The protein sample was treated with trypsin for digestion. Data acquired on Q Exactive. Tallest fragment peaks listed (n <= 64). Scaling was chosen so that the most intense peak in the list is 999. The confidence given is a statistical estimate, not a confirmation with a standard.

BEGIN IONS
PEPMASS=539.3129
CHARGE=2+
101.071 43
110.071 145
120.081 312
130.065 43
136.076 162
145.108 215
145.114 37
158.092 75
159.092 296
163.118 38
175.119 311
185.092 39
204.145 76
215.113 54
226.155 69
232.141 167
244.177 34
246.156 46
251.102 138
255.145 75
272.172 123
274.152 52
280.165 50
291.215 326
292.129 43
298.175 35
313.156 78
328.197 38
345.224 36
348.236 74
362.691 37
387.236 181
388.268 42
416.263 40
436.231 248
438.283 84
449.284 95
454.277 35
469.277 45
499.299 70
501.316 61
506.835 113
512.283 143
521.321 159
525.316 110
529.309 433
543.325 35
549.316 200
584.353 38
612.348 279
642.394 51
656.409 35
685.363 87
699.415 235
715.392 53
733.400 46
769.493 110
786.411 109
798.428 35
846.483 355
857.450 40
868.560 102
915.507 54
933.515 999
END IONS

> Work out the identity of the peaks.
- 175.119: y1
- 345.224: y3
- 529.309: y5
- 642.394: y6
- 699.415: y7
- 232.141: b1
- 436.231: b3
- 549.316: b4
- 733.400: b6
- 846.483: b7
- 158.092: y1-NH3
- 215.113: y2-NH3
- 328.197: y3-NH3
- 512.283: y5-NH3
- 715.392: b6-H2O
- 204.145: a1
- 521.321: a4
- 280.165: internal-LPS-H2O
- 298.175: internal-LPS
- 120.081: immonium F
- 145.108: intact tag

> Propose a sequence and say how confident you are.
(itraq4)-SFGLPSIGR, 99%

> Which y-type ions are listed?
y1, y3, y5, y6 and y7.

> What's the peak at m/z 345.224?
The ion y3 gives the peak at m/z 345.224; it corresponds to the last 3 residues (IGR), charge 1+.

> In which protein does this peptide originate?
Propionyl-CoA carboxylase alpha chain, mitochondrial (Pcca, Q91ZA3), residues 404 to 412.